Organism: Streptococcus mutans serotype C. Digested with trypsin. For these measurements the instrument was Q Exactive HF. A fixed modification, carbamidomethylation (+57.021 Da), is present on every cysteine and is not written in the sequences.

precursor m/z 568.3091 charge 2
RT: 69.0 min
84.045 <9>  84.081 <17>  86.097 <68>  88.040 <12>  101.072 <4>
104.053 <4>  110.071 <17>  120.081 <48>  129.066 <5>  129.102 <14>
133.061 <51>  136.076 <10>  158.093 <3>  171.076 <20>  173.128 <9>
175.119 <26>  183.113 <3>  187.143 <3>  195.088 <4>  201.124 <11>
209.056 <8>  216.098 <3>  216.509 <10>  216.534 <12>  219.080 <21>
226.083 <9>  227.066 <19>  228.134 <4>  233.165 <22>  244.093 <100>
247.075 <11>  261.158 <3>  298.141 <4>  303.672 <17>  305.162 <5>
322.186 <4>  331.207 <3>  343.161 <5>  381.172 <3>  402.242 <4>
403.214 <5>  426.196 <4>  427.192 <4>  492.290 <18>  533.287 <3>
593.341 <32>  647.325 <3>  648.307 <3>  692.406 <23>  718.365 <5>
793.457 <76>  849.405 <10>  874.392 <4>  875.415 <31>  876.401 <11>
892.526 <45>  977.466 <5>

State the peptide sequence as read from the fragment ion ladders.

The precursor, m/z 568.3091 with charge state 2+, has neutral mass 1134.604 Da.

y series from the C-terminal end, starting value H2O + H+ (19.018):
y1 175.119: +156.101 = R
y2 322.186: +147.067 = F
y4 492.290: +170.104 = a gap consistent with A + V, or G + L/I
y5 593.341: +101.051 = T
y6 692.406: +99.065 = V
y7 793.457: +101.051 = T
y8 892.526: +99.069 = V
MH+ - last y ion: 243.08 = a gap consistent with D + Q, or E + N, or G + W

b series, reading in from the N-terminus, initial value a proton (1.007):
b2 244.093: +243.086 = a gap consistent with D + Q, or E + N, or G + W
b3 343.161: +99.068 = V

So far the sequence reads [gap 243.086]VTVT[gap 170.104]FR, with masses in place of the unread parts.

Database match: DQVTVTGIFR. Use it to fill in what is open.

243.086 Da is DQ, whose residues add up to 243.086.
170.104 Da is GI, whose residues add up to 170.106.
The whole peptide comes to 1134.603 Da, against 1134.604 measured.

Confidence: 99%
Assignments: 244.093 = b2, 793.457 = y7, 86.097 = Imm-L/I, 120.081 = Imm-F, 892.526 = y8, 593.341 = y5, 175.119 = y1, 692.406 = y6, 233.165 = internal-IF-CO, 227.066 = b2-NH3, 492.290 = y4, 88.040 = a1, 201.124 = internal-VT, 226.083 = b2-H2O, 173.128 = internal-VT-CO, 84.045 = Imm-Q-NH3, 343.161 = b3, 305.162 = y2-NH3, 426.196 = b4-H2O, 228.134 = internal-QV, 101.072 = Imm-Q, 322.186 = y2, 216.098 = a2, 158.093 = y1-NH3, 261.158 = internal-IF, 183.113 = internal-VT-H2O